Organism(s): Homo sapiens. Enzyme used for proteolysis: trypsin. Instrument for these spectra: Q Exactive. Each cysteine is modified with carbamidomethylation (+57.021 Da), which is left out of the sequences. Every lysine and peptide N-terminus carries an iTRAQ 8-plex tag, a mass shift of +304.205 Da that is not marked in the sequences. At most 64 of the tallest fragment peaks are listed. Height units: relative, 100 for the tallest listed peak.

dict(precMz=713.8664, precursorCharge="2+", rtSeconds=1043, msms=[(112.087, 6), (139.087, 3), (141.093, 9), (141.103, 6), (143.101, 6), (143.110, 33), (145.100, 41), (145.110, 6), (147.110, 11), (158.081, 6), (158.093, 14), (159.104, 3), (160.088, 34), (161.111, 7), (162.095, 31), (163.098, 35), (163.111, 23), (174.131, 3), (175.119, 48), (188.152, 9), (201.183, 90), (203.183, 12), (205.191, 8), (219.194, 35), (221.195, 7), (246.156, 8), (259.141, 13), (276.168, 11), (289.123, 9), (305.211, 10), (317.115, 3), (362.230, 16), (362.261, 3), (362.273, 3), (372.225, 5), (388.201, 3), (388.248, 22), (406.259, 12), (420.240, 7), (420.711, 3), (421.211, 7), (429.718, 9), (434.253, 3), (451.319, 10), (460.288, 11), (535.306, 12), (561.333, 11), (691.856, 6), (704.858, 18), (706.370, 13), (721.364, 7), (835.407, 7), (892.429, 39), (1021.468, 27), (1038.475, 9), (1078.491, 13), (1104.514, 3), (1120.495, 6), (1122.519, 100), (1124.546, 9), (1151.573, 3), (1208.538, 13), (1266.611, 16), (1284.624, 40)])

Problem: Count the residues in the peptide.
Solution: 10 amino acid residues.

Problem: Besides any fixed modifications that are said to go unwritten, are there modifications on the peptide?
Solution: Nope.

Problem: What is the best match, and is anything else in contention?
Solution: {"TEGNCTALTR": 0.99}

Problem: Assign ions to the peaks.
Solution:
112.087: imm. R-NH3
158.093: y1-NH3
175.119: y1
259.141: y2-NH3
276.168: y2
305.211: whole tag
372.225: y3-NH3
406.259: b1
460.288: y4
535.306: b2
561.333: y5
704.858: precursor-H2O++
706.370: b4
721.364: y6
835.407: y7
892.429: y8
1021.468: y9
1038.475: b7
1151.573: b8

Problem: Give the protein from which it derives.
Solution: Cornulin (CRNN, Q9UBG3), residues 21 to 30.

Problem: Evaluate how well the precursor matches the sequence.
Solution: m/z (calc) = 713.8667; error = -0.4 ppm.

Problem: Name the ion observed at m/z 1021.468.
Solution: The m/z 1021.468 peak is y9, meaning the last 9 residues (EGNCTALTR), charge 1+.